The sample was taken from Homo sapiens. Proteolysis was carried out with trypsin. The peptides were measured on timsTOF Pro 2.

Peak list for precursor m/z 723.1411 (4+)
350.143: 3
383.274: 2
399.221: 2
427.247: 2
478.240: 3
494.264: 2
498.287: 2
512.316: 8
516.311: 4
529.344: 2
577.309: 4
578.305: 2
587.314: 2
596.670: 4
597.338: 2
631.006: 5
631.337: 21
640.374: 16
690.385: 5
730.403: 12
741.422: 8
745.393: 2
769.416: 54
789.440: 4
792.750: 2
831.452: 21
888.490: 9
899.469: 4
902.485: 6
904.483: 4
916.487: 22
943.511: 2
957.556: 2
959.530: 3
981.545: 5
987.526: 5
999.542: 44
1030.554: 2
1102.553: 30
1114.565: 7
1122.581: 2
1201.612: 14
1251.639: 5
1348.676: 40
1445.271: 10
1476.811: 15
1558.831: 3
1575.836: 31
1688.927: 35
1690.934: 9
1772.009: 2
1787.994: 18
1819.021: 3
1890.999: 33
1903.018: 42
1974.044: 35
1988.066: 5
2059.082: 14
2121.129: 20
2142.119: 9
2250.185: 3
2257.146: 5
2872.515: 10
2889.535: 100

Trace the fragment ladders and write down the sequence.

Precursor at m/z 723.1411 and 4+, hence neutral mass 2888.535 Da.

Reading the y ions from the C-terminus, with water plus a proton (19.018) as the start:
y? 516.311: +497.293 = a gap, left open
y? 631.337: +115.026 = D
y? 730.403: +99.066 = V
y? 831.452: +101.049 = T
y? 902.485: +71.033 = A
y? 999.542: +97.057 = P
y? 1114.565: +115.023 = D
y? 1251.639: +137.074 = H
y? 1348.676: +97.037 = P
y? 1575.836: +227.160 = a gap, perhaps K + V
y? 1688.927: +113.091 = L/I
y? 1787.994: +99.067 = V
y? 1903.018: +115.024 = D
y? 1974.044: +71.026 = A
y? 2121.129: +147.085 = F
y? 2250.185: +129.056 = E
Delta mass, final y ion to intact peptide (MH+): 639.36 = a gap, left open

The b series is read from the N-terminus and starts from a proton (1.007):
b? 383.274: +382.267 = a gap, left open
b? 512.316: +129.042 = E
b? 640.374: +128.058 = Q
b? 769.416: +129.042 = E
b? 916.487: +147.071 = F
b? 987.526: +71.039 = A
b? 1102.553: +115.027 = D
b? 1201.612: +99.059 = V
b? 1890.999: +689.387 = a gap, left open
b? 1988.066: +97.067 = P

These steps get as far as <gap 382.267>EQEFADVL<gap 227.160>PHDPATVD<gap 497.293>, leaving the gaps open. L stands for leucine or isoleucine, which have the same mass.

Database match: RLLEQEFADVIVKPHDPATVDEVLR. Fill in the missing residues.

382.267 Da is RLL, whose residues add up to 382.269.
227.160 Da is VK, whose residues add up to 227.163.
497.293 Da is EVLR, whose residues add up to 497.296.
Peptide mass: 2888.540 Da (calculated).

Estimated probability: 0.99
Matched peaks:
350.143  internal PHD
383.274  b3
399.221  internal ADVI
478.240  internal KPHD
494.264  b8^2
512.316  b4
516.311  y4
596.670  y16^3
631.006  b16^3
631.337  y5
640.374  b5
730.403  y6
741.422  a6
769.416  b6
831.452  y7
888.490  b15^2
899.469  b7-NH3
902.485  y8
916.487  b7
943.511  y17-NH3^2
959.530  a8
987.526  b8
999.542  y9
1102.553  b9
1114.565  y10
1201.612  b10
1251.639  y11
1348.676  y12
1445.271  precursor^2
1558.831  y14-NH3
1575.836  y14
1688.927  y15
1787.994  y16
1890.999  b16
1903.018  y17
1974.044  y18
1988.066  b17
2059.082  b18
2121.129  y19
2142.119  b19-H2O
2250.185  y20
2889.535  precursor